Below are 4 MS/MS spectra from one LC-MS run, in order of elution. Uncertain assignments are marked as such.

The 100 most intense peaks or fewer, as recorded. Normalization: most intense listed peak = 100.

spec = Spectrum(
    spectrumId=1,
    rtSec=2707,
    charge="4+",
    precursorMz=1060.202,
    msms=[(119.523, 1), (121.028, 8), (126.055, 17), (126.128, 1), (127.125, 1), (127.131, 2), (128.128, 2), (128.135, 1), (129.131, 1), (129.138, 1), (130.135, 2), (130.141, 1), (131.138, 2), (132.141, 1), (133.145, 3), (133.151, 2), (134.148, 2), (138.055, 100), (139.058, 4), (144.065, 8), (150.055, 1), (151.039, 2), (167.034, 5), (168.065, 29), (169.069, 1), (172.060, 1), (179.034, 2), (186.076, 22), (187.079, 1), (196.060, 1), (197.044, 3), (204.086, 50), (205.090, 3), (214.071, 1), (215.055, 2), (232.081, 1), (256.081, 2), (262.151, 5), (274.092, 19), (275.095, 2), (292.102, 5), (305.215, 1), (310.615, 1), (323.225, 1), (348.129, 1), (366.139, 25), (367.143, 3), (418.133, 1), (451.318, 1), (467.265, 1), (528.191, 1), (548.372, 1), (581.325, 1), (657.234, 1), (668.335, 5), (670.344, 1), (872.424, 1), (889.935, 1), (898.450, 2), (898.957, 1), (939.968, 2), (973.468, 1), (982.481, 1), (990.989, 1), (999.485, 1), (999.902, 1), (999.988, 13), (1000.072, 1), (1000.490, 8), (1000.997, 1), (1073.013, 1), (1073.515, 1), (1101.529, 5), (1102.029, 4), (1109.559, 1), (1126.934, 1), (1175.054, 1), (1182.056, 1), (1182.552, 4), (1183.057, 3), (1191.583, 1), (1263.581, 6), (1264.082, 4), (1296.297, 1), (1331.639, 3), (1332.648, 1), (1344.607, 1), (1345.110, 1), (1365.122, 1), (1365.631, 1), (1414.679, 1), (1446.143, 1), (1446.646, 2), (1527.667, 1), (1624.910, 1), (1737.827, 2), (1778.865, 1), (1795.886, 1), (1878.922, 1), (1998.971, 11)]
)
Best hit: [+304.2071]-FENQTGFPPPDSR, glycosylated (about 2442 Da of glycan, composition uncertain) (0.90)
Ion assignments: 138.055 (HexNAc fragment); 204.086 (HexNAc); 168.065 (HexNAc-2H2O); 366.139 (HexHexNAc); 186.076 (HexNAc-H2O); 999.988 (Y1(2+)); 1998.971 (Y1); 1000.490 (Y1(2+) iso1); 144.065 (HexNAc fragment); 1263.581 (Y4(2+)); 1101.529 (y10); 668.335 (y6); 262.151 (y2); 139.058 (HexNAc fragment iso1); 1182.552 (Y3(2+)); 1264.082 (Y4(2+) iso1); 133.145 (reporter); 1183.057 (Y3(2+) iso1); 205.090 (HexNAc iso1); 367.143 (HexHexNAc iso1); 127.131 (reporter); 128.128 (reporter); 133.151 (reporter); 898.450 (Y0(2+)); 134.148 (reporter); 130.135 (reporter); 131.138 (reporter); 129.138 (reporter); 129.131 (reporter); 169.069 (HexNAc-2H2O iso1); 132.141 (reporter); 1073.013 (Y1+Fuc(2+)); 187.079 (HexNAc-H2O iso1); 1795.886 (Y0); 528.191 (Hex2HexNAc); 128.135 (reporter); 872.424 (y8); 126.128 (reporter); 130.141 (reporter); 1073.515 (Y1+Fuc(2+) iso1); 127.125 (reporter); 1000.997 (Y1(2+) iso2); 305.215 (cleaved tag); 898.957 (Y0(2+) iso1)

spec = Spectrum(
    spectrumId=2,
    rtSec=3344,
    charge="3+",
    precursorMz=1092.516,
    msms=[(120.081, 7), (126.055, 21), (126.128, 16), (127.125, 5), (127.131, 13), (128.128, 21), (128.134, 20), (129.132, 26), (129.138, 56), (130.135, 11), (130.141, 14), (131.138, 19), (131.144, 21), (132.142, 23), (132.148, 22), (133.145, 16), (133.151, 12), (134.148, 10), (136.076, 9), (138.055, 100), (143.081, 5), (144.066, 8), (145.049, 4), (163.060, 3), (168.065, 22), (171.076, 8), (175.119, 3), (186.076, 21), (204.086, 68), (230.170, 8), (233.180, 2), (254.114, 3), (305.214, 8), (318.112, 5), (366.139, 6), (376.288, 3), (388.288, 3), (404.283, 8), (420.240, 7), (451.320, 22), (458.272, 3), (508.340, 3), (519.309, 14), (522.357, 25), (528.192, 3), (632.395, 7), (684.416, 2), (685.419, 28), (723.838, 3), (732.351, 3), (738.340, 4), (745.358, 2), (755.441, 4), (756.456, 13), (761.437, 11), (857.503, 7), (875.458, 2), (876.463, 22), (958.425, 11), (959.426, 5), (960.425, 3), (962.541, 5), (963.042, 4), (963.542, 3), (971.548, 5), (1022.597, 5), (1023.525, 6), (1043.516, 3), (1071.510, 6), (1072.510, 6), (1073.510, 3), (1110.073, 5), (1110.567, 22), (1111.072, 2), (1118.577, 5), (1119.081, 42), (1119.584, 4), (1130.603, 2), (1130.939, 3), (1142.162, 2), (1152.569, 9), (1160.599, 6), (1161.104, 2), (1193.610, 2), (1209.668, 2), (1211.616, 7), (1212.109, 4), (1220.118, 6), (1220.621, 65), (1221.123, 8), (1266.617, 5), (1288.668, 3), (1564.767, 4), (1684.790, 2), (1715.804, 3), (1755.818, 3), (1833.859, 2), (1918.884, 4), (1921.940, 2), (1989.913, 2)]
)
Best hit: [+304.2071]-VDLEDFENNTAYAK[+304.2071] carrying about 1038 Da of N-glycan of unsettled composition (0.90)
Ion assignments: 138.055 (HexNAc fragment); 204.086 (HexNAc); 1220.621 (Y1(2+)); 129.138 (reporter); 1119.081 (Y0(2+)); 685.419 (y3); 129.132 (reporter); 522.357 (y2); 132.142 (reporter); 451.320 (y1); 132.148 (reporter); 168.065 (HexNAc-2H2O); 876.463 (b5); 131.144 (reporter); 128.128 (reporter); 186.076 (HexNAc-H2O); 128.134 (reporter); 131.138 (reporter); 126.128 (reporter); 133.145 (reporter); 130.141 (reporter); 519.309 (b2); 756.456 (y4); 127.131 (reporter); 133.151 (reporter); 130.135 (reporter); 761.437 (b4); 134.148 (reporter); 136.076 (immonium Y); 1152.569 (b7); 1221.123 (Y1(2+) iso1); 305.214 (cleaved tag); 144.066 (HexNAc fragment); 404.283 (b1); 120.081 (immonium F); 857.503 (y5); 632.395 (b3); 1023.525 (b6); 366.139 (HexHexNAc); 127.125 (reporter); 971.548 (y6); 1266.617 (b8); 1119.584 (Y0(2+) iso1); 1715.804 (b12); 376.288 (a1); 528.192 (Hex2HexNAc)

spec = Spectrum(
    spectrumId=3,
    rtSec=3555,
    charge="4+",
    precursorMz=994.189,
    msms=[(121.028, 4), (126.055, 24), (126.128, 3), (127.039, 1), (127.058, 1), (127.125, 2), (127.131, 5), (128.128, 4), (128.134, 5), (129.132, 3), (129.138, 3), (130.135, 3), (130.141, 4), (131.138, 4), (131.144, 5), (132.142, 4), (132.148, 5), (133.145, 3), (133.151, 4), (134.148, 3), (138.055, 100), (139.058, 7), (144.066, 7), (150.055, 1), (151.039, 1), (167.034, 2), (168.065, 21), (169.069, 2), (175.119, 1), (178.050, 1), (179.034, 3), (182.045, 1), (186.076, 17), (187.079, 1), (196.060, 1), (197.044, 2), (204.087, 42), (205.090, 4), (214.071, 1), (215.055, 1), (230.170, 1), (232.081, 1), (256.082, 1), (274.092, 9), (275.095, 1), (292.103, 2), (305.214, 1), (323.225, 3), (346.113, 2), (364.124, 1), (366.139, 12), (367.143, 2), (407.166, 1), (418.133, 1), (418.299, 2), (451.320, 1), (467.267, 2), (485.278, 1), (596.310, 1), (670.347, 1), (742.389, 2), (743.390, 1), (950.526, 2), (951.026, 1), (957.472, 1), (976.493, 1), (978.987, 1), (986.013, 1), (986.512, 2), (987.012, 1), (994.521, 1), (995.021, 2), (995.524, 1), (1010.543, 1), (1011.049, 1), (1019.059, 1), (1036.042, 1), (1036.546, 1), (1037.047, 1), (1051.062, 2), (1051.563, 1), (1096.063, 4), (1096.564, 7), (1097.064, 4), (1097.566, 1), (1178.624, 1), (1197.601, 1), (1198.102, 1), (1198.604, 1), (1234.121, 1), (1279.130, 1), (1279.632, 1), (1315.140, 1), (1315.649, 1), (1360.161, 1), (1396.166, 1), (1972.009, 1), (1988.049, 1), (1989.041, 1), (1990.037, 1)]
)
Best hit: none found

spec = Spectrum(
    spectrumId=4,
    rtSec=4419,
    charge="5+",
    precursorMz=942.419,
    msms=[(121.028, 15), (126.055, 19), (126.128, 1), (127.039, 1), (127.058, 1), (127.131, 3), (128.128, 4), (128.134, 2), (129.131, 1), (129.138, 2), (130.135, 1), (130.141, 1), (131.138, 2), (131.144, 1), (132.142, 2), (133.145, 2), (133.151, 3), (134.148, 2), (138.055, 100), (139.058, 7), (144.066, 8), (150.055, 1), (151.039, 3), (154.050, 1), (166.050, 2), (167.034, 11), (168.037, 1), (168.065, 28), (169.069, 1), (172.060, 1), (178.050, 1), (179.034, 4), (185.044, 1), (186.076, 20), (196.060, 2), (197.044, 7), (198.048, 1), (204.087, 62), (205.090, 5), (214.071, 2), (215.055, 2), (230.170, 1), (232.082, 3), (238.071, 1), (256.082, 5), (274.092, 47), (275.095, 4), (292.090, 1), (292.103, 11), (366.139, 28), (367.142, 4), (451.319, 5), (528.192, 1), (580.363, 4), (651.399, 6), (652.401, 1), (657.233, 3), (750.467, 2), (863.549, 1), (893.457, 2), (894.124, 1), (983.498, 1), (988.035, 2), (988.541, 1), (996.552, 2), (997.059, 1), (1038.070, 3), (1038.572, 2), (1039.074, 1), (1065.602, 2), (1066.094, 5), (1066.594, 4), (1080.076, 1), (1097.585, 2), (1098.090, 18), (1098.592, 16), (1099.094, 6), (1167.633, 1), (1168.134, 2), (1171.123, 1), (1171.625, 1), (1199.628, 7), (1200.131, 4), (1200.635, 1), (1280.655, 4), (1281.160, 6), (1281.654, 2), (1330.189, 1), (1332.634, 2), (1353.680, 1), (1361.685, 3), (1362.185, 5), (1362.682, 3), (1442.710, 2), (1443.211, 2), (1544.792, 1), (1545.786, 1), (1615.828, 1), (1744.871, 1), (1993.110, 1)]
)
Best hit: [+304.2071]-N[+2715.9626]M[+15.9949]TLFSDLVAEK[+304.2071] (0.90)
Ion assignments: 138.055 (HexNAc fragment); 204.087 (HexNAc); 274.092 (NeuAc-H2O); 366.139 (HexHexNAc); 168.065 (HexNAc-2H2O); 186.076 (HexNAc-H2O); 1098.090 (Y1(2+)); 1098.592 (Y1(2+) iso1); 292.103 (NeuAc); 144.066 (HexNAc fragment); 139.058 (HexNAc fragment iso1); 1199.628 (Y2(2+)); 651.399 (y3); 1099.094 (Y1(2+) iso2); 1281.160 (Y3(2+) iso1); 451.319 (y1); 1362.185 (Y4(2+) iso1); 205.090 (HexNAc iso1); 1280.655 (Y3(2+)); 580.363 (y2); 1200.131 (Y2(2+) iso1); 275.095 (NeuAc-H2O iso1); 367.142 (HexHexNAc iso1); 128.128 (reporter); 127.131 (reporter); 133.151 (reporter); 1361.685 (Y4(2+)); 657.233 (HexHexNAcNeuAc); 1362.682 (Y4(2+) iso2); 750.467 (y4); 134.148 (reporter); 1281.654 (Y3(2+) iso2); 128.134 (reporter); 132.142 (reporter); 1443.211 (Y5(2+) iso1); 131.138 (reporter); 996.552 (Y0(2+)); 1442.710 (Y5(2+)); 129.138 (reporter); 133.145 (reporter); 1065.602 (y7); 528.192 (Hex2HexNAc); 1171.625 (Y1+Fuc(2+) iso1); 129.131 (reporter); 1200.635 (Y2(2+) iso2); 126.128 (reporter); 130.135 (reporter); 1171.123 (Y1+Fuc(2+)); 131.144 (reporter); 652.401 (y3 iso1); 169.069 (HexNAc-2H2O iso1); 130.141 (reporter); 997.059 (Y0(2+) iso1)

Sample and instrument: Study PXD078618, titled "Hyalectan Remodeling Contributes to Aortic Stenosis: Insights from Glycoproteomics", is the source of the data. In terms of species, the sample is from Homo sapiens. The enzyme used for digestion was trypsin. Fragment spectra were generated by HCD and measured on Orbitrap Ascend.